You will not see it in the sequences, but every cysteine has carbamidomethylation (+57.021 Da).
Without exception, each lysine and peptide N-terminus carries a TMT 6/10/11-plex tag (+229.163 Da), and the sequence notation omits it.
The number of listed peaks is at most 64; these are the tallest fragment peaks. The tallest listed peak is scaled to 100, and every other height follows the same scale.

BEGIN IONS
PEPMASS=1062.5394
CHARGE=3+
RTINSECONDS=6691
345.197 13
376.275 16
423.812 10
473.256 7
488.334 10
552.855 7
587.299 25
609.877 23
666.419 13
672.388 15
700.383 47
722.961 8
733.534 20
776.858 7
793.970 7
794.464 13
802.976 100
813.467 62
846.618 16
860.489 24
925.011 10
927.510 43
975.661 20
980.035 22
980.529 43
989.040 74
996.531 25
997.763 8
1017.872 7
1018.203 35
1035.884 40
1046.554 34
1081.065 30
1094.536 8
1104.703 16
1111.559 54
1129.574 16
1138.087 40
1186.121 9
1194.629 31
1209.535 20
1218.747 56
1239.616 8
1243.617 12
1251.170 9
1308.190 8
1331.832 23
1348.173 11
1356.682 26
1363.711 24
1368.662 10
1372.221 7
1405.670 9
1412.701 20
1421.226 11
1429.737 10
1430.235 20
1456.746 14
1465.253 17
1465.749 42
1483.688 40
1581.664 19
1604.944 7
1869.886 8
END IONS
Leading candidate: DQNILNS[Phospho]DQEDCLINEELKK (very strong, 99%)
Mods: phosphorylation on S7 | Monoisotopic mass: 3184.5932 Da | Error: +1.0 ppm | Matched intensity: 81% | Bonds covered: 19 of 19 | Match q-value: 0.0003 | Protein match: U4/U6.U5 tri-snRNP-associated protein 1, putative (PF3D7_0323700, O97303) | Location: 172-191 | Measured neutral mass: 3184.596 Da
Assigned peaks:
m/z 376.275: y1
m/z 733.534: y2
m/z 846.618: y3
m/z 423.812: y3++
m/z 975.661: y4
m/z 488.334: y4++
m/z 1104.703: y5
m/z 552.855: y5++
m/z 1218.747: y6
m/z 609.877: y6++
m/z 1331.832: y7
m/z 666.419: y7++
m/z 722.961: y8++
m/z 1604.944: y9
m/z 802.976: y9++
m/z 860.489: y10++
m/z 925.011: y11++
m/z 989.040: y12++
m/z 1046.554: y13++
m/z 1243.617: y16++
m/z 345.197: b1
m/z 473.256: b2
m/z 587.299: b3
m/z 700.383: b4
m/z 813.467: b5
m/z 927.510: b6
m/z 1209.535: b8
m/z 1581.664: b11
m/z 1405.670: b19++
m/z 793.970: y9-H2O++
m/z 794.464: y9-NH3++
m/z 980.035: y12-H2O++
m/z 980.529: y12-NH3++
m/z 1081.065: y14-H3PO4++
m/z 1138.087: y15-H3PO4++
m/z 1194.629: y16-H3PO4++
m/z 1251.170: y17-H3PO4++
m/z 1308.190: y18-H3PO4++
m/z 1348.173: y18-H2O++
m/z 1372.221: y19-H3PO4++
m/z 1412.701: y19-NH3++
m/z 996.531: b7-H3PO4
m/z 1111.559: b8-H3PO4
m/z 1239.616: b9-H3PO4
m/z 1368.662: b10-H3PO4
m/z 1483.688: b11-H3PO4
m/z 1869.886: b14-H3PO4
m/z 1356.682: b19-H3PO4++
m/z 672.388: a4

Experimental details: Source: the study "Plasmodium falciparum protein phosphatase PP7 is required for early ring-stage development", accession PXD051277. The sample was taken from Plasmodium falciparum 3D7. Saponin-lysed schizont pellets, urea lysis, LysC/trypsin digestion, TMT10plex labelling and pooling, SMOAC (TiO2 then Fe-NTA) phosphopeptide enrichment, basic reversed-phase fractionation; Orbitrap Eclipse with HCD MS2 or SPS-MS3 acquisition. Experimental condition: strain: 3D7 DiCre PP7-HA:loxP; material: schizonts (saponin-lysed parasite pellet); medium: RPMI 1640 with Albumax II in human erythrocytes; extract: SMOAC phosphopeptide enrichment, basic reversed-phase fractionation; tmt channels: vehicle (DMSO) vs rapamycin-induced PP7 disruption, 5 each; fraction: fraction 4. The digestion used trypsin. The measurements used Orbitrap Eclipse as the mass spectrometer and CID for fragmentation.